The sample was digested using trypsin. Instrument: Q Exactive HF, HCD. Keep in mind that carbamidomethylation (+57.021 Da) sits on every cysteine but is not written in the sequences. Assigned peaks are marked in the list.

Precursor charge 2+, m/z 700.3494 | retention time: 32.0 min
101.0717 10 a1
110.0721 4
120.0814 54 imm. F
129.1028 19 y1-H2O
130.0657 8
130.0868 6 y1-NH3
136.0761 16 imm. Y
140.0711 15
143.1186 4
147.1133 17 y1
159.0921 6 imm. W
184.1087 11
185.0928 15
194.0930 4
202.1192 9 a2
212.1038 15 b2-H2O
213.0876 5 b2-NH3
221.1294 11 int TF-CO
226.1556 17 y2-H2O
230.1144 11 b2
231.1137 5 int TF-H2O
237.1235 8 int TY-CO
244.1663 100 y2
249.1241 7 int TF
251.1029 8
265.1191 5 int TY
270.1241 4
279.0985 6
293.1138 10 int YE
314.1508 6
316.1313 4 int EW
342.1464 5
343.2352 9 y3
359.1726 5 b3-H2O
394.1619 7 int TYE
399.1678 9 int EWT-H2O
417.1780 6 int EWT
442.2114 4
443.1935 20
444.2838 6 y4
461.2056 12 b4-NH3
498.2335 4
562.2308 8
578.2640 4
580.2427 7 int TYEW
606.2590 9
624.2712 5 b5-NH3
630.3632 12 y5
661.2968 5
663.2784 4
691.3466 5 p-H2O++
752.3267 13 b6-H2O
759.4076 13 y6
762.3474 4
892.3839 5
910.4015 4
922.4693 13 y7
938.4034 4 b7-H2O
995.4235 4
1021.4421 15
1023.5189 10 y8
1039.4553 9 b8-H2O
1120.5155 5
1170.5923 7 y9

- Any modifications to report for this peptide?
  No.

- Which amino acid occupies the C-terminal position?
  Lysine (K)

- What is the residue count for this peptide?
  Peptide length = 11 residues.

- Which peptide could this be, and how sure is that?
  QTFTYEWTVPK (99%)

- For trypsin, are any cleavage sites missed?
  The peptide contains none.

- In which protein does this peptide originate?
  Ceruloplasmin (CP, A0A452QU69, Ursus americanus), residues 492 to 502; it is shared, with other genes numbering 2.